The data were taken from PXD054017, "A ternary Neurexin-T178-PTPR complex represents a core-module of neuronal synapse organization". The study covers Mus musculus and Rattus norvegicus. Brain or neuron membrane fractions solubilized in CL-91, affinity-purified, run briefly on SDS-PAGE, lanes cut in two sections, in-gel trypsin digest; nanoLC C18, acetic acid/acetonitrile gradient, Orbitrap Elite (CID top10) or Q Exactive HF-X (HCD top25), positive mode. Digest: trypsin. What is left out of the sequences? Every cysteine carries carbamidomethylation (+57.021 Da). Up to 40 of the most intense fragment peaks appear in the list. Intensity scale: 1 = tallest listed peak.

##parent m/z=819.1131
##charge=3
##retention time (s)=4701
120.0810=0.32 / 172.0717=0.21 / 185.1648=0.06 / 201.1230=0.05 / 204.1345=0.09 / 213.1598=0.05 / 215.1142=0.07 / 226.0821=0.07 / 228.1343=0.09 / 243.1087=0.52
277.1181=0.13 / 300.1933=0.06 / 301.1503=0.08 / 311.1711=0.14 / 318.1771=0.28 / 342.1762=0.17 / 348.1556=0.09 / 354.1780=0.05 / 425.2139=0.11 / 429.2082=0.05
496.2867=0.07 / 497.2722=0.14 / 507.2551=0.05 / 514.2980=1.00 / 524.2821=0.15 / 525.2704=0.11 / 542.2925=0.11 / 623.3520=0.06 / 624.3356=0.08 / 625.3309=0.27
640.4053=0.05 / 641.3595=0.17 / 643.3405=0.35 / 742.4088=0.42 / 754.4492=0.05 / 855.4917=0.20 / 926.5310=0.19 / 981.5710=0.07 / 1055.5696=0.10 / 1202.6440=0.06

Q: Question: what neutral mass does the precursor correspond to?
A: (m/z − 1.00728) × 3 = 2454.317 Da.

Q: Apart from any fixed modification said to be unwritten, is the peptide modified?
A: No, nothing to report.

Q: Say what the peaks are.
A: 204.1345 is y2, 318.1771 is y3, 514.2980 is y5, 643.3405 is y6, 742.4088 is y7, 855.4917 is y8, 926.5310 is y9, 1055.5696 is y10, 1202.6440 is y11, 172.0717 is b2, 243.1087 is b3, 342.1762 is b4, 429.2082 is b5, 542.2925 is b6, 641.3595 is b7, 754.4492 is b8, 981.5710 is b10, 301.1503 is y3-NH3, 497.2722 is y5-NH3, 625.3309 is y6-H2O, 226.0821 is b3-NH3, 524.2821 is b6-H2O, 525.2704 is b6-NH3, 623.3520 is b7-H2O, 624.3356 is b7-NH3, 215.1142 is a3, 185.1648 is int(LV-CO), 201.1230 is int(SL), 213.1598 is int(LV), 228.1343 is int(IN), 277.1181 is int(FE), 300.1933 is int(VSL), 311.1711 is int(PVN), 348.1556 is int(AFE), 120.0810 is Imm-F

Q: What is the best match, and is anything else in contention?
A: NGAVSLVINLGSGAFEALVEPVNGK [0.99]

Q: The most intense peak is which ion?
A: m/z 514.2980 is y5: the last 5 residues (PVNGK), charge 1+.

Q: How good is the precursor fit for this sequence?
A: From the calculated m/z, 819.1112, an error of +2.3 ppm follows.

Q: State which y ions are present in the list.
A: y2, y3, y5, y6, y7, y8, y9, y10 and y11.

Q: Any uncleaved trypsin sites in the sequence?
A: None.